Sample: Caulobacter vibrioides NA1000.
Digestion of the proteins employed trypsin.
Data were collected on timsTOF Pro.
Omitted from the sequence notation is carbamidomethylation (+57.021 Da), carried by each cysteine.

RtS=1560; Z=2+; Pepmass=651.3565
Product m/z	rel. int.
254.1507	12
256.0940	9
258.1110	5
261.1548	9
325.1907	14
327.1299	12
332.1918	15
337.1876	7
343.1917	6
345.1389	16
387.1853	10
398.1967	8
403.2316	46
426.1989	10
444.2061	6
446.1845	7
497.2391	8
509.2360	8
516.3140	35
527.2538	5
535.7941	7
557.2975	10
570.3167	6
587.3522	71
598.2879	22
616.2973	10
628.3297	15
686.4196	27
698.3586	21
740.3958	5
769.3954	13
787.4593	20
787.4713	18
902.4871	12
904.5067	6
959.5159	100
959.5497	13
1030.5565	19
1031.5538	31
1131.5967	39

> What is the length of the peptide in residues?
Its length is 14 residues.

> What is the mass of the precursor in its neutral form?
Using (m/z − 1.00728) × 2, the mass is 1300.698 Da.

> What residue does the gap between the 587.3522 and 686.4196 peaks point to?
Taking the difference yields 99.0674, in agreement with valine (V), residue mass 99.0684.

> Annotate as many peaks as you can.
y2 +NK (261.15), y3 +A (332.19), y4 +A (403.23), y5 +I (516.31), y6 +A (587.35), y7 +V (686.42), y8 +T (787.47), y9 +D (902.49), y10 +G (959.52), y11 +A (1030.56), y12 +T (1131.60), b4 (343.19), b7 +GDT (616.30), y6-17 (570.32), y12-18^2+ (557.30), b3-18 (254.15), b4-18 (325.19), b6-18 (497.24), b7-18 (598.29), int TAGD (345.14), int DTVA (387.19)

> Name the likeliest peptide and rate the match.
* AVTAGDTVAIAANK [confident, 99%]

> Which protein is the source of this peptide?
Cysteine--tRNA ligase (cysS, B8GZS3), residues 371 to 384.

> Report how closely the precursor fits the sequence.
Referenced to the computed m/z of 651.3566, the error is -0.2 ppm.

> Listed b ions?
b4 and b7.

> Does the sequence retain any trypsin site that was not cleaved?
Missed cleavages: none.